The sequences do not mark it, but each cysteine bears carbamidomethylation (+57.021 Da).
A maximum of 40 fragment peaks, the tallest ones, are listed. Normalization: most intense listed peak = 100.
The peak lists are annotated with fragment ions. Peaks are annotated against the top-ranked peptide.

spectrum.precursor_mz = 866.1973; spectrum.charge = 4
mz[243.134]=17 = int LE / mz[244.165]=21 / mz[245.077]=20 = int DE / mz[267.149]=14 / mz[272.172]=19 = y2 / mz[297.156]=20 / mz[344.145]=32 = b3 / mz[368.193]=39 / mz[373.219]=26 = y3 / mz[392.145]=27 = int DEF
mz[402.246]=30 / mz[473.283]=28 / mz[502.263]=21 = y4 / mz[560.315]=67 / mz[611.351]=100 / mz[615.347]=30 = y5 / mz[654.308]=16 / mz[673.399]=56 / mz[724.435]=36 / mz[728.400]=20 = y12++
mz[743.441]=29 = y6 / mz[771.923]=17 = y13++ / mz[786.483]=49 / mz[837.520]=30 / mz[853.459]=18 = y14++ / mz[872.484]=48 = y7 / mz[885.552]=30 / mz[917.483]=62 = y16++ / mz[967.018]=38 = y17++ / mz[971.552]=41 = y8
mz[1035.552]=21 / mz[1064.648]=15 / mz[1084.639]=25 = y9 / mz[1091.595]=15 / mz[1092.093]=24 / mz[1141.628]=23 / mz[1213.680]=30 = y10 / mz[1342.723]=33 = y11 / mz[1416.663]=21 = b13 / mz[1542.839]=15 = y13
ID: VDEFLEGPAKDTNIVGAYSLEELVEKLETPR 0.99
Monoisotopic mass: 3460.7613 Da; Explained intensity: 48%; Bond coverage: 17 of 30; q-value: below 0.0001; Protein's organism: Aliivibrio salmonicida; Order not shown by the fragments: V1-E3, F4-N13, G16-A17, P30-R31
Likely interfering peptide: AKVVYSTVDAIEKHVLEADLVIGAVLIPGAAAPK, charge 4, m/z 865.25; its peaks: 244.17 y2, 611.35 y7, 724.44 y8, 837.52 y9, 1064.65 y12

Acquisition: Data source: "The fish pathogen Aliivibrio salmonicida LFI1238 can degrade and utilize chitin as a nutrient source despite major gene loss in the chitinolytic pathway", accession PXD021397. The sample derives from Aliivibrio salmonicida LFI1238. Sample details: strain: LFI1238; medium: minimal medium with 1% beta-chitin as sole carbon source; time: mid-exponential phase. The sample was digested using trypsin. Fragmentation by HCD; spectra measured on Q Exactive.